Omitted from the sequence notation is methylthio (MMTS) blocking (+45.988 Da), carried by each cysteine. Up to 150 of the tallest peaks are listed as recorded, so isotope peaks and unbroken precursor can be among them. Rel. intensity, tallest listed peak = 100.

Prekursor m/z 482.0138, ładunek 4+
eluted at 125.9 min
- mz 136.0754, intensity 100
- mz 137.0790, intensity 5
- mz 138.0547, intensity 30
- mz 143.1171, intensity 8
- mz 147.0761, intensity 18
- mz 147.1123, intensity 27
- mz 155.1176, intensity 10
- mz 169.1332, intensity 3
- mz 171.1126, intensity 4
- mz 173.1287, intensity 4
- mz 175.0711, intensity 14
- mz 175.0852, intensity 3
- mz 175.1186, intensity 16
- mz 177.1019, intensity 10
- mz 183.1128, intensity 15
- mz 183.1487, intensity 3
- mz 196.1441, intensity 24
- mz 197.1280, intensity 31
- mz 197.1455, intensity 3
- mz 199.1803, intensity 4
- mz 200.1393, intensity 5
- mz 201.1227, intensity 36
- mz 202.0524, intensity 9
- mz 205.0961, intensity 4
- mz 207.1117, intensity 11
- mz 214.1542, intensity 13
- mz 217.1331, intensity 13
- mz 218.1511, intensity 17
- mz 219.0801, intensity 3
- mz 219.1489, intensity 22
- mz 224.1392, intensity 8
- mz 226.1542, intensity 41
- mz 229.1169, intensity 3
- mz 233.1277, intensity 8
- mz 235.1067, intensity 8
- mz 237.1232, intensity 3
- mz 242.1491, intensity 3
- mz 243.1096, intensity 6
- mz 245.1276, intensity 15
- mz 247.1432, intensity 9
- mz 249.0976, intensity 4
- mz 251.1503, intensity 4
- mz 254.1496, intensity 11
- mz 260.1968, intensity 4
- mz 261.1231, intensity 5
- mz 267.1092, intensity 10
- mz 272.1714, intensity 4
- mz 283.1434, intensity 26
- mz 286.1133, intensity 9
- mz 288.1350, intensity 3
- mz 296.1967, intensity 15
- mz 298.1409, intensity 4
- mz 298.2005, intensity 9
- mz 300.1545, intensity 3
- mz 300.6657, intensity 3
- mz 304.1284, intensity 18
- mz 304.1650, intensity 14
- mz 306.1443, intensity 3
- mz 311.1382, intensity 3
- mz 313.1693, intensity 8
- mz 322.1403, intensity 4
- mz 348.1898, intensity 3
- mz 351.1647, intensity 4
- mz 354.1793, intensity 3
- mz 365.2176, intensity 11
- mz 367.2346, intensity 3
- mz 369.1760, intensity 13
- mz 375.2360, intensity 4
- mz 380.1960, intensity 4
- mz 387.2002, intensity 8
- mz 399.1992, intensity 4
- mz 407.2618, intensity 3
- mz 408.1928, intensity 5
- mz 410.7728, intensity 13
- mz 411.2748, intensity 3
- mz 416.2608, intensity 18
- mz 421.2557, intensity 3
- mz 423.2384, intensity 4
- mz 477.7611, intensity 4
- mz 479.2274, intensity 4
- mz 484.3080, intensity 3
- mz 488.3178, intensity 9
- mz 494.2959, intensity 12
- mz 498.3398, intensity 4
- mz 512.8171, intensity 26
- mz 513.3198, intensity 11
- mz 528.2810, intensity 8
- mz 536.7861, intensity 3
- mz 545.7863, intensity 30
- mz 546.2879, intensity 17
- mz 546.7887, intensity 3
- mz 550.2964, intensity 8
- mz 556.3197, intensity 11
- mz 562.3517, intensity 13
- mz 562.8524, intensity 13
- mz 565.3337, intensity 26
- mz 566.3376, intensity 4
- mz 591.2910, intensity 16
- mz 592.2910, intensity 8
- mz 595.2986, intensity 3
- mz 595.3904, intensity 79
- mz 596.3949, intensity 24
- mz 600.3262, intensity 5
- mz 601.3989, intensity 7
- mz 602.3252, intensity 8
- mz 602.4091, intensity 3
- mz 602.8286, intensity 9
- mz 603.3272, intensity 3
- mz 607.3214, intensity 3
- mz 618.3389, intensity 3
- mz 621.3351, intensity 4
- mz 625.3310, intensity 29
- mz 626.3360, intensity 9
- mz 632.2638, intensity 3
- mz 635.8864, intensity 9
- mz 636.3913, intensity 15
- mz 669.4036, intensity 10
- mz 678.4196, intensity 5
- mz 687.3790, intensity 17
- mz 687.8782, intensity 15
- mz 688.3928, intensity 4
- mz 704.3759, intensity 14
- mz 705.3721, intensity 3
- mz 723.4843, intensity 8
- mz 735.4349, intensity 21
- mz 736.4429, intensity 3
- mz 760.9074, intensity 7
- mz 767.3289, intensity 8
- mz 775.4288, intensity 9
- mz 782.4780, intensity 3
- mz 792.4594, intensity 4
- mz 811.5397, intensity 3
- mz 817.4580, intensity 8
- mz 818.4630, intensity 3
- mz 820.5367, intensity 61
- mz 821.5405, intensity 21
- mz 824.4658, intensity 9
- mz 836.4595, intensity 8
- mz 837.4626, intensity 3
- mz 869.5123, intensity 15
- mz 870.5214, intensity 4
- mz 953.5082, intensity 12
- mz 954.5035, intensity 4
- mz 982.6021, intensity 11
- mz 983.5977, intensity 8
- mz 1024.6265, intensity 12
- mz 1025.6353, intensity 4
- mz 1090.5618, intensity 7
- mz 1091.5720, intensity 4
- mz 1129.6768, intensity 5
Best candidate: QIYFGLIHEAKPYFAK, 0.99
Modifications: none | Calculated monoisotopic mass: 1924.0247 Da | Error: +0.7 ppm | Matched intensity: 32% | Bond coverage: 12 of 15 | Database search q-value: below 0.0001 | Protein match: Protein SNQ2 (SNQ2, P32568) | Measured neutral mass: 1924.026 Da | Order taken from the database: Q1-I2, G5-L6, A10-K11
Fragment ions:
mz,ion
147.1123,y1
218.1511,y2
365.2176,y3
183.1128,y3^2
528.2810,y4
625.3310,y5
313.1693,y5^2
824.4658,y7
953.5082,y8
1090.5618,y9
545.7863,y9^2
602.3252,y10^2
687.3790,y12^2
760.9074,y13^2
242.1491,b2
200.1393,y2-H2O
201.1227,y2-NH3
348.1898,y3-NH3
536.7861,y9-H2O^2
224.1392,b2-H2O
387.2002,b3-H2O
591.2910,b5-H2O
704.3759,b6-H2O
817.4580,b7-H2O
214.1542,a2
477.7611,p-NH3^4
408.1928,internal PYF
421.2557,internal GLIH
479.2274,internal PYFA
136.0754,imm. Y
137.0790,imm. Y M+1
546.2879,y9^2 M+1
546.7887,y9^2 M+2
592.2910,b5-H2O M+1
602.8286,y10^2 M+1
603.3272,y10^2 M+2
626.3360,y5 M+1
687.8782,y12^2 M+1
818.4630,b7-H2O M+1
954.5035,y8 M+1
1091.5720,y9 M+1

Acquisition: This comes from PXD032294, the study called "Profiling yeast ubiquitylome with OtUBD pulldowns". Material from Saccharomyces cerevisiae was analysed. Yeast grown in YPD to mid-log phase and lysed by cryogrinding with NEM. Lysate was native or urea-denatured, then pulled down with OtUBD or control resin and eluted with glycine pH 2.5. Proteins were MMTS-alkylated, trypsin-digested and analysed by LC-MS/MS on a Q Exactive. Proteolysis: trypsin. The data come from Q Exactive.